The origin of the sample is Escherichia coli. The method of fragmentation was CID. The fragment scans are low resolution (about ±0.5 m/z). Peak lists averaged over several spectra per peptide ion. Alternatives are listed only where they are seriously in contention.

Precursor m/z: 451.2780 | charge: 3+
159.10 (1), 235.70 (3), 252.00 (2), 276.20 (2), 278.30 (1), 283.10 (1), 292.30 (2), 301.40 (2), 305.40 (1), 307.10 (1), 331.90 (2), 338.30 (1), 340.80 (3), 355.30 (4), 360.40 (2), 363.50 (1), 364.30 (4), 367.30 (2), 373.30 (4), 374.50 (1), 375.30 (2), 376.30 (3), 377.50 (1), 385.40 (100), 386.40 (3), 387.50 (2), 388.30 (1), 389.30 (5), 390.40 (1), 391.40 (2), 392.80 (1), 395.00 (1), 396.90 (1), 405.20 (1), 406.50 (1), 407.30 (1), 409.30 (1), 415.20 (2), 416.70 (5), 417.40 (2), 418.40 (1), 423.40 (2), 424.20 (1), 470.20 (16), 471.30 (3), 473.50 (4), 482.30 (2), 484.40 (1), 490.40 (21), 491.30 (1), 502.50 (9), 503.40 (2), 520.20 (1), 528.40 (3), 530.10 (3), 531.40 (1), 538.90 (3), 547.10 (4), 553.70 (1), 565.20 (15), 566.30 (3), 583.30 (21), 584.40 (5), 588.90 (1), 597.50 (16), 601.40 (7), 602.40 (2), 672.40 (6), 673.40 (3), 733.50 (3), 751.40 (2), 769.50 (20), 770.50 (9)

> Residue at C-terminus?
K, that is, lysine.

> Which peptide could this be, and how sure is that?
  SATLPLPAVILEK [0.99]

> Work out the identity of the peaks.
389.30 is y3 | 502.50 is y4 | 601.40 is y5 | 672.40 is y6 | 769.50 is y7 | 385.40 is y7++ | 490.40 is y9++ | 547.10 is y10++ | 597.50 is y11++ | 373.30 is b4 | 470.20 is b5 | 583.30 is b6 | 340.80 is b7++ | 355.30 is b4-H2O | 565.20 is b6-H2O | 390.40 is y3 isotope | 471.30 is b5 isotope | 503.40 is y4 isotope | 566.30 is b6-H2O isotope | 602.40 is y5 isotope | 673.40 is y6 isotope | 770.50 is y7 isotope

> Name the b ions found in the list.
b4, b5, b6 and b7.

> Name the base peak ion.
The signal at m/z 385.40 corresponds to y7++, namely the last 7 residues (PAVILEK), charge 2+.

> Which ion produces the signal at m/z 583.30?
That peak, m/z 583.30, is b6: the first 6 residues (SATLPL), charge 1+.